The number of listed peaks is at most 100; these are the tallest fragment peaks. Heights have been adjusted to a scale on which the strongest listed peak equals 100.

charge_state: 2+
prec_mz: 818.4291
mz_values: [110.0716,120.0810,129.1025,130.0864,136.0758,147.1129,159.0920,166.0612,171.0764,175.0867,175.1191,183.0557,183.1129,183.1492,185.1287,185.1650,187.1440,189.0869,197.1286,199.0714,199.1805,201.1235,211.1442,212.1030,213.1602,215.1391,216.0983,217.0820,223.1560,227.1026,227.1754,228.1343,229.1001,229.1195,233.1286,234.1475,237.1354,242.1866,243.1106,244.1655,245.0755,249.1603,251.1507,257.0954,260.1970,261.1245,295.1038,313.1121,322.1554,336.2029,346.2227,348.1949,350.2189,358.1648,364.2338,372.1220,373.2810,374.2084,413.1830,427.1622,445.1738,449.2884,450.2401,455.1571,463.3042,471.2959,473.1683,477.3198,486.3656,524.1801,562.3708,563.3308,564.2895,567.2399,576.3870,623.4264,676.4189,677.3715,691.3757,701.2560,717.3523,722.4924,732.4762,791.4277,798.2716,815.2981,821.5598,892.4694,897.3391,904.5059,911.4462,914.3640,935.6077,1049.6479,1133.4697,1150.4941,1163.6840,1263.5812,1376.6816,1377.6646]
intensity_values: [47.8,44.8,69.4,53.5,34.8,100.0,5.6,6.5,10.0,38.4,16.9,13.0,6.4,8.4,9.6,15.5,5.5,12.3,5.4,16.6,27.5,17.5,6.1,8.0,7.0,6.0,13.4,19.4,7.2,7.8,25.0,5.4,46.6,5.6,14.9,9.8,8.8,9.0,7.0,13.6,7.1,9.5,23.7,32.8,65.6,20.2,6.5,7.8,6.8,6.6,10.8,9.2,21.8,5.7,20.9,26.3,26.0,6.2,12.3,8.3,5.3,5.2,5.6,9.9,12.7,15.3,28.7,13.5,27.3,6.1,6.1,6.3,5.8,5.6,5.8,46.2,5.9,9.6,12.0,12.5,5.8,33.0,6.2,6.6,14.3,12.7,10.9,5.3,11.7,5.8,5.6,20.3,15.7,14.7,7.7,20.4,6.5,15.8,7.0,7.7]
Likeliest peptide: C[Pyro-carbamidomethyl]LDTNNNVVHLIIK, 0.75; or anything else, 0.25
Measured neutral mass: 1634.844 Da
Annotated peaks: 110.07 imm H, 129.10 y1-H2O, 130.09 y1-NH3, 147.11 y1, 189.09 int. DT-CO, 199.07 int. DT-H2O, 199.18 int. LI-CO, 201.12 int. LD-CO, 216.10 int. TN, 217.08 int. DT, 223.16 int. HL-CO, 227.18 int. LI, 229.10 a2, 229.12 int. LD, 237.14 int. VH, 242.19 y2-H2O, 251.15 int. HL, 257.10 b2, 260.20 y2, 336.20 int. VVH, 350.22 int. VHL, 364.23 int. HLI, 372.12 b3, 373.28 y3, 445.17 a4, 449.29 int. VVHL, 455.16 b4-H2O, 463.30 int. VHLI, 473.17 b4, 477.32 int. HLII, 486.37 y4, 567.24 b10-NH3++, 623.43 y5, 701.26 b6, 722.49 y6, 798.27 b7-NH3, 815.30 b7, 821.56 y7, 897.34 b8-NH3, 914.36 b8, 935.61 y8, 1049.65 y9, 1133.47 b10-NH3, 1150.49 b10, 1163.68 y10, 1263.58 b11

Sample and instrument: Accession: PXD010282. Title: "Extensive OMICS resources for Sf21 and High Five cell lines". Species in the dataset: Spodoptera frugiperda and Trichoplusia ni. Recorded for this sample: strain: Sf21; material: cells; extract: tryptic peptides, high pH reversed-phase prefractionated; method: MaxQuant Andromeda peak list, HCD FTMS. enzyme=trypsin. Where isotope peaks gave a fragment's charge, it was converted to its singly charged m/z.